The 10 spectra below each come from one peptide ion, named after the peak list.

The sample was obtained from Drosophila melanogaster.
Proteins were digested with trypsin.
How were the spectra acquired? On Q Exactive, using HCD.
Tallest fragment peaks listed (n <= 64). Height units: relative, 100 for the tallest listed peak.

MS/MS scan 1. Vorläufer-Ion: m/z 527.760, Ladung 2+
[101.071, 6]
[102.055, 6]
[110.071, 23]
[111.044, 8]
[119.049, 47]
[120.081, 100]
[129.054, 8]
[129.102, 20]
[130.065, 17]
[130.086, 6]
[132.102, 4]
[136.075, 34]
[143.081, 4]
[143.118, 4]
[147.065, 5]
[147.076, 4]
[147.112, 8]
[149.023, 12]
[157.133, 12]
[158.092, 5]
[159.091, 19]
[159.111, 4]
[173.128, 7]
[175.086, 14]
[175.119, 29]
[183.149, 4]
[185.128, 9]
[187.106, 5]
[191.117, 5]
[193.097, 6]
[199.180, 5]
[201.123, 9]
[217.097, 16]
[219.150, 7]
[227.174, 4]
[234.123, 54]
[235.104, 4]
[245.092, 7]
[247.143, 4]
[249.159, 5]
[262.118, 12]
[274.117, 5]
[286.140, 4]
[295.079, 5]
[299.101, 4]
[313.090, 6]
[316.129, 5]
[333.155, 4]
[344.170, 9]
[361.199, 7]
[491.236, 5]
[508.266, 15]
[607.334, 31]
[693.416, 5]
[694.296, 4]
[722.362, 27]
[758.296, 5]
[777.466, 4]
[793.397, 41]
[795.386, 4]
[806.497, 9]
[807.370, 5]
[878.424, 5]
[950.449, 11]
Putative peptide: NFADVFWR - 0.99
Assigned peaks:
175.119,y1
361.199,y2
508.266,y3
607.334,y4
722.362,y5
793.397,y6
262.118,b2
333.155,b3
158.092,y1-NH3
344.170,y2-NH3
491.236,y3-NH3
245.092,b2-NH3
316.129,b3-NH3
234.123,a2
219.150,VF-CO internal
247.143,VF internal
286.140,ADV internal
120.081,imm. F
159.091,imm. W

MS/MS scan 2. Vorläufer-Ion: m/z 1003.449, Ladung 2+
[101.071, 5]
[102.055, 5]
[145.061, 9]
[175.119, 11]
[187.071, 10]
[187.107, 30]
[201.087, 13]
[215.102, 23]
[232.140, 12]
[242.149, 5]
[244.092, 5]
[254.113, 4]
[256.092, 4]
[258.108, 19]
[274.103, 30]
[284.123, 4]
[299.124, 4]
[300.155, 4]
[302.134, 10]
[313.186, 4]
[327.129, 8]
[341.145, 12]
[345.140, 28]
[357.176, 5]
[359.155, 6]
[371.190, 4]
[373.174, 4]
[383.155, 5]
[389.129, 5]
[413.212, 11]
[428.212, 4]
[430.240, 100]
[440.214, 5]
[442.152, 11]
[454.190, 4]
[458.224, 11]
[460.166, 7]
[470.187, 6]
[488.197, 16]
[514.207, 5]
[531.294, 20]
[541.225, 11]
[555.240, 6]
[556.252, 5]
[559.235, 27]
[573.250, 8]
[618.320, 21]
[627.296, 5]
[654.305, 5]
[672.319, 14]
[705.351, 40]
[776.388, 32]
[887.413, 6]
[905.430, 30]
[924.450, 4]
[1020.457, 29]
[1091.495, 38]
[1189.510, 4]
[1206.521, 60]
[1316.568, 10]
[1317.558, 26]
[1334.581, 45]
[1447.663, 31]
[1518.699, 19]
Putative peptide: DVSGEALQDADEASSTPTGR - 0.99
Assigned peaks:
175.119,y1
232.140,y2
430.240,y4
618.320,y6
705.351,y7
776.388,y8
905.430,y9
1020.457,y10
1091.495,y11
1206.521,y12
1334.581,y13
1447.663,y14
1518.699,y15
215.102,b2
302.134,b3
359.155,b4
488.197,b5
559.235,b6
672.319,b7
413.212,y4-NH3
887.413,y9-H2O
1316.568,y13-H2O
1317.558,y13-NH3
284.123,b3-H2O
341.145,b4-H2O
470.187,b5-H2O
541.225,b6-H2O
654.305,b7-H2O
187.107,a2
145.061,SG internal
187.071,GE internal
201.087,EA internal
242.149,LQ internal
244.092,QD internal
256.092,SGE-H2O internal
258.108,GEA internal
274.103,SGE internal
300.155,TPT internal
313.186,ALQ internal
345.140,SGEA internal
357.176,LQD internal
371.190,GEAL internal
373.174,VSGE internal
428.212,ALQD internal
101.071,imm. Q
102.055,imm. E

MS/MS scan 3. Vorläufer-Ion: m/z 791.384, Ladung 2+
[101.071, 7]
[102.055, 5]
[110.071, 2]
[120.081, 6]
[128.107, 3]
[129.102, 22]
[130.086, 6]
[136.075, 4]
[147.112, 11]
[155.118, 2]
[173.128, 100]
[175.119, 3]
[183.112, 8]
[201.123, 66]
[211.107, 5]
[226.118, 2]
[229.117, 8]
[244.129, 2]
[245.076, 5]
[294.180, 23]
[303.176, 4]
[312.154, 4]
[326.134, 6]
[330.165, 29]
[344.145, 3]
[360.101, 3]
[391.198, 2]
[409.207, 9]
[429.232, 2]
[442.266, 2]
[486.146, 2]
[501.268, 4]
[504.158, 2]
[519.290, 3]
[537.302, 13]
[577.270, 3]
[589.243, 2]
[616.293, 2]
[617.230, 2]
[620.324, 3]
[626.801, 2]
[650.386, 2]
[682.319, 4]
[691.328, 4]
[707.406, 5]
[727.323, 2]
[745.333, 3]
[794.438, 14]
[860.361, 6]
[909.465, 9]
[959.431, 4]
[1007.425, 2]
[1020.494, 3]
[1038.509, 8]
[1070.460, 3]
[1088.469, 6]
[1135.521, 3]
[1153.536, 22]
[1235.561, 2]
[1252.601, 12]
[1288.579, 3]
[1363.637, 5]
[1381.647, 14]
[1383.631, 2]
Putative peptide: TVEVDEDSGIKDFK - 0.99
Assigned peaks:
147.112,y1
294.180,y2
409.207,y3
537.302,y4
650.386,y5
707.406,y6
794.438,y7
909.465,y8
1038.509,y9
1153.536,y10
577.270,y10 2+
1252.601,y11
626.801,y11 2+
1381.647,y12
691.328,y12 2+
201.123,b2
330.165,b3
429.232,b4
1288.579,b12
129.102,y1-H2O
130.086,y1-NH3
391.198,y3-H2O
519.290,y4-H2O
1020.494,y9-H2O
1135.521,y10-H2O
1363.637,y12-H2O
682.319,y12-H2O 2+
183.112,b2-H2O
312.154,b3-H2O
173.128,a2
211.107,VE-H2O internal
229.117,VE internal
244.129,KD internal
245.076,DE internal
326.134,EVD-H2O internal
344.145,EVD internal
360.101,DED internal
102.055,imm. E
120.081,imm. F

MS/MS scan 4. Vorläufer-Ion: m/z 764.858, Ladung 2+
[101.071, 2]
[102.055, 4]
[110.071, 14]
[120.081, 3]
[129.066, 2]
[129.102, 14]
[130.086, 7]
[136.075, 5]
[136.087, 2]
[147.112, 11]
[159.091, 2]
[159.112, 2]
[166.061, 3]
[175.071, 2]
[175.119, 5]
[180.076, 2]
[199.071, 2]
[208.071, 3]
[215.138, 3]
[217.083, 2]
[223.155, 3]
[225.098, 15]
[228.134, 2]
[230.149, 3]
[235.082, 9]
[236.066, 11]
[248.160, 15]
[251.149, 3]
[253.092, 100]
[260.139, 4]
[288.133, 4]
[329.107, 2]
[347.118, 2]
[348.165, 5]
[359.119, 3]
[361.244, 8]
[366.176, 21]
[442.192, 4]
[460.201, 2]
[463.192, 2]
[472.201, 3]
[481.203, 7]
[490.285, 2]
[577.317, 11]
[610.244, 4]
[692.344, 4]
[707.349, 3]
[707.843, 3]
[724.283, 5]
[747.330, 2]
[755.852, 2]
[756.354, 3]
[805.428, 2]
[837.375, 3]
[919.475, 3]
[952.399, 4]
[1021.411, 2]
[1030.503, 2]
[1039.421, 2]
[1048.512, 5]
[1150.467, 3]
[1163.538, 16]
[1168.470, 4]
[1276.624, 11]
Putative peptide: DHIDENLDSELTK - 0.99
Assigned peaks:
147.112,y1
248.160,y2
361.244,y3
490.285,y4
577.317,y5
692.344,y6
805.428,y7
919.475,y8
1048.512,y9
1163.538,y10
1276.624,y11
707.349,y12 2+
253.092,b2
366.176,b3
481.203,b4
610.244,b5
724.283,b6
837.375,b7
952.399,b8
1039.421,b9
1168.470,b10
129.102,y1-H2O
130.086,y1-NH3
230.149,y2-H2O
1030.503,y9-H2O
235.082,b2-H2O
348.165,b3-H2O
463.192,b4-H2O
1021.411,b9-H2O
1150.467,b10-H2O
225.098,a2
755.852,precursor-H2O 2+
199.071,SE-H2O internal
215.138,LT internal
217.083,SE internal
223.155,HI-CO internal
228.134,NL internal
251.149,HI internal
359.119,DEN internal
472.201,IDEN internal
102.055,imm. E
110.071,imm. H
756.354,precursor-H2O 2+ iso1

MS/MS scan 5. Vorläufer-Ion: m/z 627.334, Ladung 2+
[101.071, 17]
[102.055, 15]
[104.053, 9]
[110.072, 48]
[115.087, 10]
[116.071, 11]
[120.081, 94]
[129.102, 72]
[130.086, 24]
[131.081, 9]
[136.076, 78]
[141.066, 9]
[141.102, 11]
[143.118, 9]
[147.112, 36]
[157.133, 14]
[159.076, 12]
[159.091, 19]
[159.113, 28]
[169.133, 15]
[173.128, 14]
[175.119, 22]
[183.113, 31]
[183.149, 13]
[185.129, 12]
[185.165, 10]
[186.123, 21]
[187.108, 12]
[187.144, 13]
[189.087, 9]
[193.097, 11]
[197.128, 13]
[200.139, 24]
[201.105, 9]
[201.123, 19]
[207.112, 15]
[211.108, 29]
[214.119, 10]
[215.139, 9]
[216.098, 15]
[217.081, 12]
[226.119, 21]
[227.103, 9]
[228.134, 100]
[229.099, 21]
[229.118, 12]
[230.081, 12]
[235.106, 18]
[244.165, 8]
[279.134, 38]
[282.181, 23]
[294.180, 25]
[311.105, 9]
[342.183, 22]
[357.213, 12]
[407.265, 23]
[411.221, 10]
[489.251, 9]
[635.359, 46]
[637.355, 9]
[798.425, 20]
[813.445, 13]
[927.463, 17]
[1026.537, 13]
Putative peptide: LNVEYPMLFK - 0.99
Assigned peaks:
147.112,y1
294.180,y2
407.265,y3
635.359,y5
798.425,y6
927.463,y7
1026.537,y8
228.134,b2
129.102,y1-H2O
130.086,y1-NH3
211.108,b2-NH3
200.139,a2
342.183,PML internal
489.251,PMLF internal
102.055,imm. E
104.053,imm. M
120.081,imm. F
136.076,imm. Y

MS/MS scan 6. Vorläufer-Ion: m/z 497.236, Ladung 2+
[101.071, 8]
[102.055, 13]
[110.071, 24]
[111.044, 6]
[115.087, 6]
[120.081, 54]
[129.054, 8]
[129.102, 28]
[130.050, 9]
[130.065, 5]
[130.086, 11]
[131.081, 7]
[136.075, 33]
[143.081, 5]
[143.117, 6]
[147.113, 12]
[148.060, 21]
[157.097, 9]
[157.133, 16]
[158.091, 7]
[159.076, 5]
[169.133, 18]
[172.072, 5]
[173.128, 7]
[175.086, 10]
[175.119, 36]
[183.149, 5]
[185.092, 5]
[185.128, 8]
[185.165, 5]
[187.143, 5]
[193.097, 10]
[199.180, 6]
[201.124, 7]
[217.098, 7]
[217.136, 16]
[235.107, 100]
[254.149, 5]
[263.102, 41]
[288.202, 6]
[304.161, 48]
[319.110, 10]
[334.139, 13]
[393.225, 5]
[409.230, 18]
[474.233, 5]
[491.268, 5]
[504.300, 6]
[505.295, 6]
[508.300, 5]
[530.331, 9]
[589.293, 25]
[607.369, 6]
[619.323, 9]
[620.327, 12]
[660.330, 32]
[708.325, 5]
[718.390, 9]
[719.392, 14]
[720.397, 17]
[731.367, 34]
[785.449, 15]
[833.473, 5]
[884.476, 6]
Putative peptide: DFAAGLDER - 0.99
Assigned peaks:
175.119,y1
304.161,y2
589.293,y5
660.330,y6
731.367,y7
263.102,b2
334.139,b3
158.091,y1-NH3
235.107,a2
115.087,AA-CO internal
143.081,AA internal
102.055,imm. E
120.081,imm. F

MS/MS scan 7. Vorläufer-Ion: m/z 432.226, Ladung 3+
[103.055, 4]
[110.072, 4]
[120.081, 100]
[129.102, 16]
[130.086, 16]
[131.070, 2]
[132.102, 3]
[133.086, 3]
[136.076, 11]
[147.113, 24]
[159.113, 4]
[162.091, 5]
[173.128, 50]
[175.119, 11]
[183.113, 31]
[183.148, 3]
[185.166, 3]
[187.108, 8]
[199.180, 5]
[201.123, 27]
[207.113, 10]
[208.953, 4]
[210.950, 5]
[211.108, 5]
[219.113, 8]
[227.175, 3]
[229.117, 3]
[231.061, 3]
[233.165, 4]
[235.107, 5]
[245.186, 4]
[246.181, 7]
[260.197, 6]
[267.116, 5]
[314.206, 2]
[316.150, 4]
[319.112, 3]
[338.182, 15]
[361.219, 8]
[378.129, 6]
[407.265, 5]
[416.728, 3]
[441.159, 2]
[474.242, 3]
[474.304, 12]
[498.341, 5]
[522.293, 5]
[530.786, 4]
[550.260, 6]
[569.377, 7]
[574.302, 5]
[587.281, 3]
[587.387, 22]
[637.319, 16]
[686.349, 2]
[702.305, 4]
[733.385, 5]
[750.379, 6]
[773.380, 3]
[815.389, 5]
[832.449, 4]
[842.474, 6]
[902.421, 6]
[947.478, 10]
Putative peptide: FSLDVSRDEVK - 0.99
Assigned peaks:
147.113,y1
246.181,y2
733.385,y6
832.449,y7
416.728,y7 2+
947.478,y8
474.242,y8 2+
530.786,y9 2+
574.302,y10 2+
235.107,b2
129.102,y1-H2O
130.086,y1-NH3
207.113,a2
316.150,SLD internal
120.081,imm. F

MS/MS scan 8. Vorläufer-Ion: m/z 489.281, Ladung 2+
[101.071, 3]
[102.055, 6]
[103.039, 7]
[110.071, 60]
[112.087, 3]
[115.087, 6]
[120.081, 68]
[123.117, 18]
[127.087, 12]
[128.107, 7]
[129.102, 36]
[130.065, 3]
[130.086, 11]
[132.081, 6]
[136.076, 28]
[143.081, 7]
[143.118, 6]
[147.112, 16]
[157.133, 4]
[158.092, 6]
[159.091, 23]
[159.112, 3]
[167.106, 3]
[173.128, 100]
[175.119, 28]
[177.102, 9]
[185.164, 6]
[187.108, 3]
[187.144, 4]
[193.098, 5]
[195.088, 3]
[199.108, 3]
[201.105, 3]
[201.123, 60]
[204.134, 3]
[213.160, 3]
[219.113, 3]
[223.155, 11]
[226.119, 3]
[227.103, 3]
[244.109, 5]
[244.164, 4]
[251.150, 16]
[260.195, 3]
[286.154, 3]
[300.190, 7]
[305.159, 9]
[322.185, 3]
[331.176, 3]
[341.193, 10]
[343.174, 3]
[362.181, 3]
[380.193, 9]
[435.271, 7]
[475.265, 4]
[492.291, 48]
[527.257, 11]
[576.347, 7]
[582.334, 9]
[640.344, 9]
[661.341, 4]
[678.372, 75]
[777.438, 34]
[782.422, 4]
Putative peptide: SLVWGLFR - 0.99
Assigned peaks:
175.119,y1
322.185,y2
435.271,y3
492.291,y4
678.372,y5
777.438,y6
201.123,b2
300.190,b3
158.092,y1-NH3
305.159,y2-NH3
475.265,y4-NH3
661.341,y5-NH3
331.176,y5-NH3 2+
173.128,a2
185.164,LV-CO internal
213.160,LV internal
244.109,WG internal
286.154,VW internal
343.174,VWG internal
112.087,imm. R-NH3
120.081,imm. F
159.091,imm. W

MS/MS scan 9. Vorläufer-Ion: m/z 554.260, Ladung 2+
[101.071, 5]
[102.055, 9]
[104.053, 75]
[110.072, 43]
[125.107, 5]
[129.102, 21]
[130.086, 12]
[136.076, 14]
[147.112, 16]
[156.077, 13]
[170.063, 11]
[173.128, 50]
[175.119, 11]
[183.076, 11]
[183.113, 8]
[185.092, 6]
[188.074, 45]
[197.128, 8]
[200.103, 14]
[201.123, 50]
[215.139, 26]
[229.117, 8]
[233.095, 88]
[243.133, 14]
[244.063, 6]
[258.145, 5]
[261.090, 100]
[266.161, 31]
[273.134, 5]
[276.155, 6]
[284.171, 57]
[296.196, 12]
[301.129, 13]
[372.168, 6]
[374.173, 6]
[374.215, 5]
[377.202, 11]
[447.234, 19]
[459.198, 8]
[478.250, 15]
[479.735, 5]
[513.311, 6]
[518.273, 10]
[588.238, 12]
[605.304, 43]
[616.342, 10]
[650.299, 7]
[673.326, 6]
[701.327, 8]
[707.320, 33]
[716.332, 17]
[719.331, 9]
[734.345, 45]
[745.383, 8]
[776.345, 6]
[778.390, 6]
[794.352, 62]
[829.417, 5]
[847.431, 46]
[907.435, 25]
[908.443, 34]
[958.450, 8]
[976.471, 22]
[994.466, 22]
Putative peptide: MEIESAYHK - 0.99
Assigned peaks:
147.112,y1
284.171,y2
447.234,y3
518.273,y4
605.304,y5
734.345,y6
847.431,y7
976.471,y8
261.090,b2
374.173,b3
129.102,y1-H2O
130.086,y1-NH3
266.161,y2-H2O
716.332,y6-H2O
829.417,y7-H2O
479.735,y8-H2O 2+
233.095,a2
215.139,EI-CO internal
243.133,EI internal
273.134,YH-CO internal
301.129,YH internal
372.168,AYH internal
459.198,SAYH internal
102.055,imm. E
104.053,imm. M
110.072,imm. H
136.076,imm. Y

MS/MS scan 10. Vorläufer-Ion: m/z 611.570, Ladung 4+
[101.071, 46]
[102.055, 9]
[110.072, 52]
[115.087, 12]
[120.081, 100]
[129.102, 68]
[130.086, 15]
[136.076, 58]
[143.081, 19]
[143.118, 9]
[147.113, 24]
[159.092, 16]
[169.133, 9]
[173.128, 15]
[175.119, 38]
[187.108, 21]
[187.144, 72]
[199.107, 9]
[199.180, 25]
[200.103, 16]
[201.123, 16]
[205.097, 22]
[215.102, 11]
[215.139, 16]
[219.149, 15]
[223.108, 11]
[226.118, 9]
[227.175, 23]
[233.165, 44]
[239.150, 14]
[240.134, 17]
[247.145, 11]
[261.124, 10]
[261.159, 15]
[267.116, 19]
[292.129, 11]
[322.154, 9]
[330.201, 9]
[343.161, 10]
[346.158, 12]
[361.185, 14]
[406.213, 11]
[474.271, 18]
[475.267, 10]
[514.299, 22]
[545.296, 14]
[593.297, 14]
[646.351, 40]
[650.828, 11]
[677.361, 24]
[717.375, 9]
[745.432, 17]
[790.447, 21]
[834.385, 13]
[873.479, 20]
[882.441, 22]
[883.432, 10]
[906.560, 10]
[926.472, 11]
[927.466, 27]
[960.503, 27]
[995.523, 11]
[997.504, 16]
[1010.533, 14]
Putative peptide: KQPELGKDDAFAAQAQVTAIADR - 0.90
Assigned peaks:
175.119,y1
361.185,y3
474.271,y4
545.296,y5
646.351,y6
745.432,y7
873.479,y8
261.159,b7 3+
650.828,b12 2+
239.150,b2-H2O
240.134,b2-NH3
120.081,b2-H2O 2+
101.071,imm. Q
102.055,imm. E